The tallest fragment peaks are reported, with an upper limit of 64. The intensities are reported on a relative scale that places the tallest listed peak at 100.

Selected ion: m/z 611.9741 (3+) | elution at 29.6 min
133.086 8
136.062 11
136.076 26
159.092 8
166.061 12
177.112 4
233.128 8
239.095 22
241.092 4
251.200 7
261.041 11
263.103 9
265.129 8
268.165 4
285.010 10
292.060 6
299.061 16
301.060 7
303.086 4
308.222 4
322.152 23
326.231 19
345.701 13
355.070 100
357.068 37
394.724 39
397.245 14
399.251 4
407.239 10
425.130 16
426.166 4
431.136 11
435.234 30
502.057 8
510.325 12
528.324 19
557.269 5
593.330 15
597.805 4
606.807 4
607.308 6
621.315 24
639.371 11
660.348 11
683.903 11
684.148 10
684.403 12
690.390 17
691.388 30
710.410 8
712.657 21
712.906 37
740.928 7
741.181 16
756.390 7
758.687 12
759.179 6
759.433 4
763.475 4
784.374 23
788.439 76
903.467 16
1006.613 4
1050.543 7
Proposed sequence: [+27.9949]-HVGLWYFDPYARPGK (probable, 90%)
Theoretical neutral mass: 1832.8998 Da
Precursor mass error: +0.3 ppm
Explained intensity: 38%
Bond coverage: 10 of 14
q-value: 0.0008
Species: Caulobacter vibrioides
Observed mass: 1832.900 Da
Labelled peaks: 136.08 = imm. Y; 159.09 = imm. W; 166.06 = b1; 265.13 = b2; 322.15 = b3; 394.72 = y7(2+); 407.24 = a4; 426.17 = int. YFD; 435.23 = b4; 528.32 = y5; 607.31 = y10(2+); 621.32 = b5; 691.39 = y6; 784.37 = b6; 788.44 = y7; 903.47 = y8; 1050.54 = y9

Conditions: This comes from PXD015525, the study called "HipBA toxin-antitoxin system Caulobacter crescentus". The sample was taken from Caulobacter vibrioides NA1000. Sample conditions: strain: NA1000; material: cells; genotype: wild type; time: exponential phase; medium: PYE; extract: SCX fraction, IMAC phosphopeptide enrichment. Enzyme used for proteolysis: trypsin. The instrument was Q Exactive, and the fragmentation method was HCD.